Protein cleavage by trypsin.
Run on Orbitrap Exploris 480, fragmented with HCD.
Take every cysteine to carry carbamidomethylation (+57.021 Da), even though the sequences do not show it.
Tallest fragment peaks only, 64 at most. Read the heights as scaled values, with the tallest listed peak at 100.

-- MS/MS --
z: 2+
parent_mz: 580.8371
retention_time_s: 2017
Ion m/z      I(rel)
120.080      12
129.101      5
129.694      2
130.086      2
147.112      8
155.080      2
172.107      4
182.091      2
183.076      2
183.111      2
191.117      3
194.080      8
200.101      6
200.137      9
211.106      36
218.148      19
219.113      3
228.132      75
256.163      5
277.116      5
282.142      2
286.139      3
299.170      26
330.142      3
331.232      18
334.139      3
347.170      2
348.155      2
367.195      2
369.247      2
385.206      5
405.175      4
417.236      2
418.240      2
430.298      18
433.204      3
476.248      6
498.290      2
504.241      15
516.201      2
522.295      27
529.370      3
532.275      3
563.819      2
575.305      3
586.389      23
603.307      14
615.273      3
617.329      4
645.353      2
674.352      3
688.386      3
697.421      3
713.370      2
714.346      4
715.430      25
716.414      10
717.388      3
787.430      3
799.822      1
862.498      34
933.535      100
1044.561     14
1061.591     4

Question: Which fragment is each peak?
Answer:
* 120.08 = immonium F
* 129.10 = y1-H2O+
* 130.09 = y1-NH3+
* 147.11 = y1+
* 172.11 = QA-CO internal
* 191.12 = AF-CO internal
* 200.10 = QA internal
* 200.14 = a2+
* 211.11 = b2-NH3+
* 218.15 = y2+
* 219.11 = AF internal
* 228.13 = b2+
* 256.16 = GVV internal
* 277.12 = FE internal
* 282.14 = b3-NH3+
* 286.14 = EGV internal
* 299.17 = b3+
* 330.14 = AFE-H2O internal
* 331.23 = y3+
* 334.14 = FEG internal
* 347.17 = QAF internal
* 348.16 = AFE internal
* 369.25 = GVVI internal
* 385.21 = EGVV internal
* 405.18 = AFEG internal
* 430.30 = y4+
* 433.20 = FEGV internal
* 522.30 = y10-H2O++
* 529.37 = y5+
* 586.39 = y6+
* 615.27 = b6-NH3+
* 697.42 = y7-H2O+
* 714.35 = b7-NH3+
* 715.43 = y7+
* 862.50 = y8+
* 933.54 = y9+
* 1044.56 = y10-NH3+
* 1061.59 = y10+

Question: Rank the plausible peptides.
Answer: VQAFEGVVIAK
Reliability: 0.99
Also possible: none

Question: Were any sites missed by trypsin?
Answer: Zero missed sites.

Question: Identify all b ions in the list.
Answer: b2 and b3.

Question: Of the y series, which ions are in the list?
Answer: y1, y2, y3, y4, y5, y6, y7, y8, y9 and y10.